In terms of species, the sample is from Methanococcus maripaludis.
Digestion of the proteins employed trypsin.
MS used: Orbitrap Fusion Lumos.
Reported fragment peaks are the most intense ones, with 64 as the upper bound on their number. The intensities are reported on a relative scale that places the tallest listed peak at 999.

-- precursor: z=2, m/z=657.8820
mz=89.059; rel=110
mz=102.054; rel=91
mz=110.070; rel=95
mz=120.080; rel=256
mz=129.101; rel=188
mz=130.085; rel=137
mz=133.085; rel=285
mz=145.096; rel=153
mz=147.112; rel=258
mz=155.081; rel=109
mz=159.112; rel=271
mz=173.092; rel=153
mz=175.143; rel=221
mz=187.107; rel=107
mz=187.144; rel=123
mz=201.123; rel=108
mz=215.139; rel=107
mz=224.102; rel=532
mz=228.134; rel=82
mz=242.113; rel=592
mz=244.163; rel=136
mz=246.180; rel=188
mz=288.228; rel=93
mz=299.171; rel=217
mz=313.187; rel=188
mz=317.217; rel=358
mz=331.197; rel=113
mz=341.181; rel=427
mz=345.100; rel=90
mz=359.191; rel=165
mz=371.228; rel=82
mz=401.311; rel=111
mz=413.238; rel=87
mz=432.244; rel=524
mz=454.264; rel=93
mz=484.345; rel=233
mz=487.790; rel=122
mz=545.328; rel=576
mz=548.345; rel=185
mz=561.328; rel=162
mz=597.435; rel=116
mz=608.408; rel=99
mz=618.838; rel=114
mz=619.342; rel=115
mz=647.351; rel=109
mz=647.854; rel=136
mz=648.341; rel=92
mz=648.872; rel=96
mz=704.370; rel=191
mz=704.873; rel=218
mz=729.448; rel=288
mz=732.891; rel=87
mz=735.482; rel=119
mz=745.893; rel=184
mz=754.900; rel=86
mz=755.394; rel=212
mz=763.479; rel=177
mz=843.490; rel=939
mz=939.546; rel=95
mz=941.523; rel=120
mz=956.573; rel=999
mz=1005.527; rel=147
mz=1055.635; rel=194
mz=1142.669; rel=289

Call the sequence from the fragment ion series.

The precursor appears at m/z 657.8820 with charge 2+; its neutral mass is 1313.749 Da.

Series: y; read from: C-terminus; start: water plus a proton (19.018):
y1 147.112: +128.094 = K
y2 246.180: +99.068 = V
y3 317.217: +71.037 = A
y4 432.244: +115.027 = D
y5 545.328: +113.084 = L/I
y7 729.448: +184.120 = a gap, perhaps A + L/I
y8 843.490: +114.042 = N
y9 956.573: +113.083 = L/I
y10 1055.635: +99.062 = V
y11 1142.669: +87.034 = S
The gap from the last y ion to the whole peptide (MH+) is 172.09, which corresponds to a gap, perhaps A + T

The b-ion series, read from the N-terminus, with a start of 1.007 (one proton):
b2 173.092: +172.085 = a gap, perhaps A + T
b 359.191: +186.099 = a gap, perhaps W, or S + V

Sequence with mass gaps: (172.085 Da)SVLN(184.120 Da)LDAVK. Any L could be I.

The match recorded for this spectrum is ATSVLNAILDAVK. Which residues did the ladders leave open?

- AT: calculated 172.085, observed 172.085
- AI: calculated 184.121, observed 184.120
Peptide mass: 1313.755 Da (calculated).

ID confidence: 0.99
Fragment matches:
* 147.112 = y1+
* 246.180 = y2+
* 317.217 = y3+
* 432.244 = y4+
* 545.328 = y5+
* 729.448 = y7+
* 843.490 = y8+
* 956.573 = y9+
* 1055.635 = y10+
* 1142.669 = y11+
* 173.092 = b2+
* 359.191 = b4+
* 129.101 = y1-H2O+
* 130.085 = y1-NH3+
* 939.546 = y9-NH3+
* 155.081 = b2-H2O+
* 242.113 = b3-H2O+
* 341.181 = b4-H2O+
* 454.264 = b5-H2O+
* 145.096 = a2+
* 331.197 = a4+
* 648.872 = parent-H2O++
* 159.112 = internal SV-CO
* 187.107 = internal SV
* 228.134 = internal LN
* 299.171 = internal LNA
* 413.238 = internal AILD